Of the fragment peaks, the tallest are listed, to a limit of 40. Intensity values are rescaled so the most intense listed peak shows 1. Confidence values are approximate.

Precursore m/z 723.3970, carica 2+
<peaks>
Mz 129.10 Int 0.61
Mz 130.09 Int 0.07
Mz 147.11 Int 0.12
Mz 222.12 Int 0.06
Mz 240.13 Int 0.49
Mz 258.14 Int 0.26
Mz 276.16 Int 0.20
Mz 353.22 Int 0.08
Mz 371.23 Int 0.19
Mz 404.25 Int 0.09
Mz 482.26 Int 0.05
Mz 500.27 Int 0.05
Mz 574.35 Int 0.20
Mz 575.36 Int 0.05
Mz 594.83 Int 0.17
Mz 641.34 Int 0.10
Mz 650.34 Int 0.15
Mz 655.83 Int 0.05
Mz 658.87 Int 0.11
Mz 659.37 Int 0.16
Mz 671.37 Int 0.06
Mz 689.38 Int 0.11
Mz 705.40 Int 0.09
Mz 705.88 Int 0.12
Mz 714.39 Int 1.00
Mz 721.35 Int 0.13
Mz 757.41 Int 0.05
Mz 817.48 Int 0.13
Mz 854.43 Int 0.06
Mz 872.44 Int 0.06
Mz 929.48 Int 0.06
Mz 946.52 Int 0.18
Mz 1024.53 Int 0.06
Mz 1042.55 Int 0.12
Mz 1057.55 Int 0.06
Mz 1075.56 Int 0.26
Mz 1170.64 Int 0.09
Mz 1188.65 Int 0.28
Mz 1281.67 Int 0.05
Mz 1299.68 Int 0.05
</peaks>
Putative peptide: EKLEEKDGLKEK
Confidence: 99%
Precursor mass error: +1.5 ppm | Bonds covered: 10 of 11 | Source protein: Zinc finger transcription factor Trps1 (TRPS1, Q9UHF7) | Location: 768-779 | Residues whose order the peaks leave open: G8-L9
Ion assignments:
<peaks>
Mz 129.10 Int 0.61 y1-H2O
Mz 130.09 Int 0.07 y1-NH3
Mz 147.11 Int 0.12 y1
Mz 222.12 Int 0.06 unknown
Mz 240.13 Int 0.49 b2-H2O
Mz 258.14 Int 0.26 b2
Mz 276.16 Int 0.20 y2
Mz 353.22 Int 0.08 b3-H2O
Mz 371.23 Int 0.19 b3
Mz 404.25 Int 0.09 y3
Mz 482.26 Int 0.05 b4-H2O
Mz 500.27 Int 0.05 b4
Mz 574.35 Int 0.20 y5
Mz 575.36 Int 0.05 unknown
Mz 594.83 Int 0.17 y10++
Mz 641.34 Int 0.10 b11-H2O++
Mz 650.34 Int 0.15 b11++
Mz 655.83 Int 0.05 unknown
Mz 658.87 Int 0.11 y11++
Mz 659.37 Int 0.16 y11++ 13C
Mz 671.37 Int 0.06 y6-H2O
Mz 689.38 Int 0.11 y6
Mz 705.40 Int 0.09 unknown
Mz 705.88 Int 0.12 unknown
Mz 714.39 Int 1.00 prec-H2O++
Mz 721.35 Int 0.13 unknown
Mz 757.41 Int 0.05 b6
Mz 817.48 Int 0.13 y7
Mz 854.43 Int 0.06 b7-H2O
Mz 872.44 Int 0.06 b7
Mz 929.48 Int 0.06 unknown
Mz 946.52 Int 0.18 y8
Mz 1024.53 Int 0.06 b9-H2O
Mz 1042.55 Int 0.12 b9
Mz 1057.55 Int 0.06 y9-H2O
Mz 1075.56 Int 0.26 y9
Mz 1170.64 Int 0.09 b10
Mz 1188.65 Int 0.28 y10
Mz 1281.67 Int 0.05 b11-H2O
Mz 1299.68 Int 0.05 b11
</peaks>

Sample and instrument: Taxon: Homo sapiens. Experimental condition: extract: whole proteome; method: triplex SILAC (light/medium/heavy), basic reversed-phase fractionation, Q Exactive; silac mix: light lenalidomide 1 uM, medium lenalidomide 10 uM, heavy DMSO; fraction: 04. Digestion was done with trypsin. Peptide fragmentation: HCD.